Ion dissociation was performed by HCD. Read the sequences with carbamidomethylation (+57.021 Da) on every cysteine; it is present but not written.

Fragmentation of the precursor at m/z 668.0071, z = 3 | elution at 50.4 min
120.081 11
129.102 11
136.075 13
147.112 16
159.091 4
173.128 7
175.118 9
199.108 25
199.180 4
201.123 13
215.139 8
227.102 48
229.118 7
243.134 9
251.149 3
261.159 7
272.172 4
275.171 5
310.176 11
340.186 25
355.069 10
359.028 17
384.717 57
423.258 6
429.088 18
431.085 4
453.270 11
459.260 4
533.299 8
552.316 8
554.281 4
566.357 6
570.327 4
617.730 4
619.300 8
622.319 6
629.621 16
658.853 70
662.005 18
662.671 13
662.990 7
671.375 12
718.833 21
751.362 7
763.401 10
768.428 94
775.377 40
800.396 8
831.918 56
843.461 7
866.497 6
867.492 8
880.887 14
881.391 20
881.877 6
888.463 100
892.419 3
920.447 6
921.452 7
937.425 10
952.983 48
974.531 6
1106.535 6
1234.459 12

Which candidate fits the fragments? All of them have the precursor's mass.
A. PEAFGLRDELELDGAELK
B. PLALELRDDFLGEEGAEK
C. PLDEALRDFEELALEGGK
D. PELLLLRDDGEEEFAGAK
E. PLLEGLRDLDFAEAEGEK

D, namely PELLLLRDDGEEEFAGAK.

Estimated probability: 99%
Peak labels:
imm(F): 120.081
y1-18: 129.102
y1: 147.112
a2: 199.108
y2-17: 201.123
internal EL-28: 215.139
b2: 227.102
internal EL: 243.134
y3: 275.171
b3: 340.186
b4: 453.270
b9^2: 533.299
b5: 566.357
y6: 622.319
precursor-18^3: 662.005
y13^2: 718.833
y7: 751.362
y14^2: 775.377
y15^2: 831.918
y16^2: 888.463
y9: 937.425
y17^2: 952.983